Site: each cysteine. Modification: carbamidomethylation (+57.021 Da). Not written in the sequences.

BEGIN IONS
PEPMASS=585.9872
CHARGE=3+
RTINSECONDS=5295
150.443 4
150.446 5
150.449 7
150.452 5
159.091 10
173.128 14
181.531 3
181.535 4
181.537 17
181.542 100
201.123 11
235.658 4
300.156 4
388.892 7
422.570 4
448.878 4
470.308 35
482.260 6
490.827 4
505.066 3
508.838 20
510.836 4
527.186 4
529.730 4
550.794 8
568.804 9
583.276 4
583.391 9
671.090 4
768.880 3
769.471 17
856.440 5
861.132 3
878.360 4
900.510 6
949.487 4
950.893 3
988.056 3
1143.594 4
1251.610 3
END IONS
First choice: TVLDAIDQMWLPVVR 90%
Modified residues: none | Formula: C80H130N20O22S | Calculated monoisotopic mass: 1754.9389 Da | Mass error: +0.5 ppm | Matched intensity: 33% | Backbone bonds with an ion: 6 of 14 | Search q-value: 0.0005 | Termini: one end was not made by the enzyme | Stretches of unproven order: T1-V2, L3-I6, D7-Q8, P12-R15
Annotated peaks:
159.091  imm W
173.128  a2+
201.123  b2+
235.658  y4++
300.156  LDA internal
470.308  y4+
482.260  b5-H2O+
583.391  y5+
769.471  y6+
856.440  b8+
900.510  y7+
1143.594  y9+

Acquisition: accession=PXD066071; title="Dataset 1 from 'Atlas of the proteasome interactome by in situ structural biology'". The sample under study is from Homo sapiens. For digestion, trypsin was used. Instrument: Orbitrap Eclipse.